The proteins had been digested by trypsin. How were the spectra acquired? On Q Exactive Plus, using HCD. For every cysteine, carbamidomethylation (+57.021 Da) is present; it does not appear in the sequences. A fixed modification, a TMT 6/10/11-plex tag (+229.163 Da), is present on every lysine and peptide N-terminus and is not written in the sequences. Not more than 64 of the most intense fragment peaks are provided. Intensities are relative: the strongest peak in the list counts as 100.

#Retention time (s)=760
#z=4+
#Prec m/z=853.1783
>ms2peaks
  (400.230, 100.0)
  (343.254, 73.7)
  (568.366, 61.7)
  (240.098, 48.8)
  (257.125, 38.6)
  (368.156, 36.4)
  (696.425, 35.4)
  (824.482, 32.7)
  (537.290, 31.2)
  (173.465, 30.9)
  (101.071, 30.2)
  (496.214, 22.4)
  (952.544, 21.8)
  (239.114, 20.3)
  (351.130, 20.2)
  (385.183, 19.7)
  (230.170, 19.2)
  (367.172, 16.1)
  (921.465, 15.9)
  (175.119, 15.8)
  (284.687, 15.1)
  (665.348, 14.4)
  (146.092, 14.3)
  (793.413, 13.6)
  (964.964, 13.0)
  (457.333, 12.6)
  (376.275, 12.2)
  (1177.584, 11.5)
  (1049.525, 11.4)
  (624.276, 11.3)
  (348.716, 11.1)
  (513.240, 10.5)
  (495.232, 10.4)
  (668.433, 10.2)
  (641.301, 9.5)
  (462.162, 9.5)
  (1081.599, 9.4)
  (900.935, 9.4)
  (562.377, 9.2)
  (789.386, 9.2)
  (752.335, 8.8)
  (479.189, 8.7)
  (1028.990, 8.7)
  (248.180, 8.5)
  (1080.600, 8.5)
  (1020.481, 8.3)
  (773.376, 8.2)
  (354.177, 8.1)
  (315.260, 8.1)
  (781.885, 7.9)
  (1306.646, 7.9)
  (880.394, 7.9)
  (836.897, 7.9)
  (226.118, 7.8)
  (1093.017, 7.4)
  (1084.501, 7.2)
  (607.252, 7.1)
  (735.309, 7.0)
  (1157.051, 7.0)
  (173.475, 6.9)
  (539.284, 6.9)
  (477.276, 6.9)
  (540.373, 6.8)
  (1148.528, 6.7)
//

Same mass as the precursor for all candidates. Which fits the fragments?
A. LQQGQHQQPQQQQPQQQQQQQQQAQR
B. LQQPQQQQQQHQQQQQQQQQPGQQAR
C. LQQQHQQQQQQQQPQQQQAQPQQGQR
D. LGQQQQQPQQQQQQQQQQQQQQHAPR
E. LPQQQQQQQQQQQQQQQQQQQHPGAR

It's E: LPQQQQQQQQQQQQQQQQQQQHPGAR.

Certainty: high, 99%
Matched peaks: 400.23 [y4], 343.25 [b1], 568.37 [b3], 257.13 [internal QQ], 696.43 [b4], 824.48 [b5], 537.29 [y5], 101.07 [imm(Q)], 952.54 [b6], 385.18 [internal QQQ], 230.17 [whole tag], 921.47 [y8], 175.12 [y1], 665.35 [y6], 793.41 [y7], 964.96 [y16-NH3^2], 1177.58 [y10], 1049.53 [y9], 513.24 [internal QQQQ], 668.43 [a4], 1081.60 [b7+i], 900.94 [y15-NH3^2], 1028.99 [y17-NH3^2], 1080.60 [b7], 354.18 [internal PQQ], 315.26 [a1], 836.90 [y14-NH3^2], 226.12 [internal PQ], 1093.02 [y18-NH3^2], 1157.05 [y19-NH3^2], 540.37 [a3]